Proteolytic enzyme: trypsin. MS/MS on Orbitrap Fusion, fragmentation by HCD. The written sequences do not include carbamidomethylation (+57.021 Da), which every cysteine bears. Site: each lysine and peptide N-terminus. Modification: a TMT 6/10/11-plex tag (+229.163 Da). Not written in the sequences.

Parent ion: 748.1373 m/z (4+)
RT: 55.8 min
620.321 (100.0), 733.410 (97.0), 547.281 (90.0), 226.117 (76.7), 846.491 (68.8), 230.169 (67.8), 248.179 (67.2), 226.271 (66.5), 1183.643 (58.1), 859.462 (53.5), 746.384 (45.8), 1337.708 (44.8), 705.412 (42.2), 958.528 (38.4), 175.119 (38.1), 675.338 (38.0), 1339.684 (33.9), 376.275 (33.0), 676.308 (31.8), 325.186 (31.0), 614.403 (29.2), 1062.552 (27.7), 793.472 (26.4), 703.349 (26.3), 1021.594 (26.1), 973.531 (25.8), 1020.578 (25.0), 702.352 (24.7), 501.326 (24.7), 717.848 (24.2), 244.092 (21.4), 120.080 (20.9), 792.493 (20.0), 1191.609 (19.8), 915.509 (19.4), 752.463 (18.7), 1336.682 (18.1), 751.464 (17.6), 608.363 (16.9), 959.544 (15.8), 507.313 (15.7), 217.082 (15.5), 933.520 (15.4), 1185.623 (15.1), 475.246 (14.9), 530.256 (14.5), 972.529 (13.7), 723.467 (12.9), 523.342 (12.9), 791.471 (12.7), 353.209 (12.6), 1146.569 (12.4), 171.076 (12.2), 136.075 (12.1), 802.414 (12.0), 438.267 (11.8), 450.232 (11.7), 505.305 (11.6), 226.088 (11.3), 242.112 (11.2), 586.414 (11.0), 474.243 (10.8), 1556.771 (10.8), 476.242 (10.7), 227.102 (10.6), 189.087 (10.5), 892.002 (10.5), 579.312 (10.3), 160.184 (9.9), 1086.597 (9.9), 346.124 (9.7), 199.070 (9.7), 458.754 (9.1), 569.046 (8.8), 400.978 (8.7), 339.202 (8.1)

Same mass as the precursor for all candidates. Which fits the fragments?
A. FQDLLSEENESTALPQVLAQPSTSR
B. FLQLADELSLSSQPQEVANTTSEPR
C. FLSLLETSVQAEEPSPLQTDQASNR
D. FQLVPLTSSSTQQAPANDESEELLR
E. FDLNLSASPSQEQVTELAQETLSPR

A. Count the b and y ions that match: 17 for A, 1 for B, 1 for C, 2 for D and 1 for E.

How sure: high, 99%
Peak annotations: 120.08 -> imm. F, 175.12 -> y1, 230.17 -> whole tag, 325.19 -> internal PQV, 339.20 -> internal LPQ, 346.12 -> internal SEE, 438.27 -> internal LPQV, 450.23 -> y4, 505.31 -> b2, 530.26 -> y5-NH3, 547.28 -> y5, 620.32 -> b3, 675.34 -> y6, 705.41 -> a4, 733.41 -> b4, 746.38 -> y7, 846.49 -> b5, 859.46 -> y8, 915.51 -> b6-H2O, 933.52 -> b6, 958.53 -> y9, 1062.55 -> b7, 1086.60 -> y10, 1183.64 -> y11, 1185.62 -> y22^2, 1191.61 -> b8